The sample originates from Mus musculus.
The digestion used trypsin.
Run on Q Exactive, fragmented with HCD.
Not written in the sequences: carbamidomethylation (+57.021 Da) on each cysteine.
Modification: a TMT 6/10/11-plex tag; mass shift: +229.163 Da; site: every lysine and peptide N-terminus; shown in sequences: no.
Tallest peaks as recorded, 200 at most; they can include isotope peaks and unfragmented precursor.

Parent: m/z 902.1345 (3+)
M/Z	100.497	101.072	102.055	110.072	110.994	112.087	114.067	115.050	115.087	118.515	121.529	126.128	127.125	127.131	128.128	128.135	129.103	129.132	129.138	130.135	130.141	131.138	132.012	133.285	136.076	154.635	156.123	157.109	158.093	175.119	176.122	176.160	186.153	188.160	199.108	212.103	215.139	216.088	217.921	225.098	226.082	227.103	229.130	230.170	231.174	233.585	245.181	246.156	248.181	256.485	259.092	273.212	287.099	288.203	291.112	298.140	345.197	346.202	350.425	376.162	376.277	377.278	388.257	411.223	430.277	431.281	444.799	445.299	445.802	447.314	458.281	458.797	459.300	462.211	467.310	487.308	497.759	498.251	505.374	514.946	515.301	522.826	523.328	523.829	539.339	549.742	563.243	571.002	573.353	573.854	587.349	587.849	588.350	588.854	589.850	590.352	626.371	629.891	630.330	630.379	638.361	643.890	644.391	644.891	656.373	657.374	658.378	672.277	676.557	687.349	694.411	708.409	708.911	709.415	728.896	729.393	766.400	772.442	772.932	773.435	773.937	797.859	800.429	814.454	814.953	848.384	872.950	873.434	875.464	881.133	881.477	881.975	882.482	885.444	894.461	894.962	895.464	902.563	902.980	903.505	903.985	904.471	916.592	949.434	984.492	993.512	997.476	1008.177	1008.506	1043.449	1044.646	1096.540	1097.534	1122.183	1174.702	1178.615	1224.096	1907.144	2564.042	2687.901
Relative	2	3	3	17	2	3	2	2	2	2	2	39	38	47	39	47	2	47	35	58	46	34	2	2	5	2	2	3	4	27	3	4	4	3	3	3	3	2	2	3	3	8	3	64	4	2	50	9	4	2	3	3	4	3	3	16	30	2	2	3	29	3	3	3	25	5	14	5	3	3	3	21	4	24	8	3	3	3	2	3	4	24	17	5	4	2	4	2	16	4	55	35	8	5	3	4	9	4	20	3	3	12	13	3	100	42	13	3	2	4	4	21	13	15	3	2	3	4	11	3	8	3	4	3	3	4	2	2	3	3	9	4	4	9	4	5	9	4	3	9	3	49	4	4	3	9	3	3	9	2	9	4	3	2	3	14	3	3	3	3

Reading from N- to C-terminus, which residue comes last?
R, that is, arginine.

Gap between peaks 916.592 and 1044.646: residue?
With a residue mass of 128.059, glutamine (Q) matches the gap of 128.054.

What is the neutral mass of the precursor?
The calculation (m/z − 1.00728) × 3 returns 2703.382 Da.

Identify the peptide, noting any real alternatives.
* DKTLQELEEM(ox)QNDPEAIAR	near certain

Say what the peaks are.
101.072 immonium Q, 102.055 immonium E, 112.087 immonium R-NH3, 126.128 tag reporter, 127.125 tag reporter, 127.131 tag reporter, 128.128 tag reporter, 128.135 tag reporter, 129.132 tag reporter, 129.138 tag reporter, 130.135 tag reporter, 130.141 tag reporter, 131.138 tag reporter, 157.109 y1-H2O, 158.093 y1-NH3, 175.119 y1, 176.122 y1 13C, 229.130 y2-NH3, 230.170 tag ion, 231.174 tag ion 13C, 246.156 y2, 298.140 internal-PEA, 345.197 b1, 346.202 b1 13C, 411.223 internal-PEAI, 430.277 y4, 431.281 y4 13C, 458.797 b4²⁺, 459.300 b4²⁺ 13C, 498.251 y9-H2O²⁺, 522.826 b5²⁺, 523.328 b5²⁺ 13C, 523.829 b5²⁺ 13C2, 587.349 b6²⁺, 587.849 b6²⁺ 13C, 588.350 b6²⁺ 13C2, 588.854 b6²⁺ 13C3, 638.361 y6-H2O, 643.890 b7²⁺, 644.391 b7²⁺ 13C, 644.891 b7²⁺ 13C2, 656.373 y6, 657.374 y6 13C, 658.378 y6 13C2, 708.409 b8²⁺, 708.911 b8²⁺ 13C, 709.415 b8²⁺ 13C2, 772.932 b9²⁺, 773.435 b9²⁺ 13C, 885.444 y8, 916.592 b4, 1044.646 b5, 1096.540 y10-CH4SO, 1097.534 y10-CH4SO 13C

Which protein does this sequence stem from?
Vacuolar protein sorting-associated protein 37C (Vps37c, Q8R105), residues 6 to 24.

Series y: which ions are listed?
y1, y2, y4, y6 and y8.